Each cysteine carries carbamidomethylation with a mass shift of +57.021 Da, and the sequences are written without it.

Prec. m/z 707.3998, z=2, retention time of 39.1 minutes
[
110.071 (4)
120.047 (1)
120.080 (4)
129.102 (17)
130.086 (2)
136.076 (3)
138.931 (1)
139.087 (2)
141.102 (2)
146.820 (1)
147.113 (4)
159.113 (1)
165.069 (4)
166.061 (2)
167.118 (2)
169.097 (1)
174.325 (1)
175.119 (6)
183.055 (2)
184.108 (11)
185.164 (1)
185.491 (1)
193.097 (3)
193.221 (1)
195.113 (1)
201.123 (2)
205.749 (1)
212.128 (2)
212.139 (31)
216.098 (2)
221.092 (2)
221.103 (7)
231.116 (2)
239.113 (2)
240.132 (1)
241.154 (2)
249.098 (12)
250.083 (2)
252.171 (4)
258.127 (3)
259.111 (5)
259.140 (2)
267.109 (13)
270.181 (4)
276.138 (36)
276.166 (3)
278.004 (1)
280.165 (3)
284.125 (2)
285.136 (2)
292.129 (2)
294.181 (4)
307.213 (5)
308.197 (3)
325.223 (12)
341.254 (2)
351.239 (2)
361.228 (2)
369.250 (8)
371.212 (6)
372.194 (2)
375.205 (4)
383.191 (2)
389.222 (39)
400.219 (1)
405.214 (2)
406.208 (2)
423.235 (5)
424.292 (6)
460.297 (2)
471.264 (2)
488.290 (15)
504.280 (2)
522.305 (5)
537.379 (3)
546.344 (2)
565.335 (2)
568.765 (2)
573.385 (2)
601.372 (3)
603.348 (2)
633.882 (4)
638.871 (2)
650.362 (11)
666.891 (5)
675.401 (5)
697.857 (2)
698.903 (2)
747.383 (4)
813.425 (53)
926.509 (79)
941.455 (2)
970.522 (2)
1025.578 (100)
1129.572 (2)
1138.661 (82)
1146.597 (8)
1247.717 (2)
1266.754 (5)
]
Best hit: M[Oxidation]KLVIYQVFTR, probability 99%
Precursor mass error: +0.0 ppm; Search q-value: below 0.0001; Neutral mass: 1412.785 Da; Residues whose order the peaks leave open: none
Annotation:
- 120.047: a1
- 120.080: Imm-F
- 136.076: Imm-Y
- 175.119: y1
- 212.139: b2-CH4SO
- 258.127: b2-H2O
- 259.111: b2-NH3
- 259.140: y2-NH3
- 276.138: b2
- 276.166: y2
- 292.129: int YQ
- 325.223: b3-CH4SO
- 341.254: int KLV
- 361.228: a3
- 371.212: b3-H2O
- 372.194: b3-NH3
- 375.205: int QVF
- 389.222: b3
- 405.214: int IYQ
- 406.208: y3-NH3
- 423.235: y3
- 424.292: b4-CH4SO
- 460.297: a4
- 471.264: b4-NH3
- 488.290: b4
- 504.280: int VIYQ
- 522.305: y4
- 537.379: b5-CH4SO
- 601.372: b5
- 633.882: y10 2+
- 650.362: y5
- 675.401: precursor-CH4SO 2+
- 813.425: y6
- 926.509: y7
- 1025.578: y8
- 1138.661: y9
- 1266.754: y10

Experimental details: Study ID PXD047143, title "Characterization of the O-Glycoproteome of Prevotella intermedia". The biological material was derived from Prevotella intermedia ATCC 25611 = DSM 20706. The protease here was trypsin. Instrument = Orbitrap Fusion Lumos.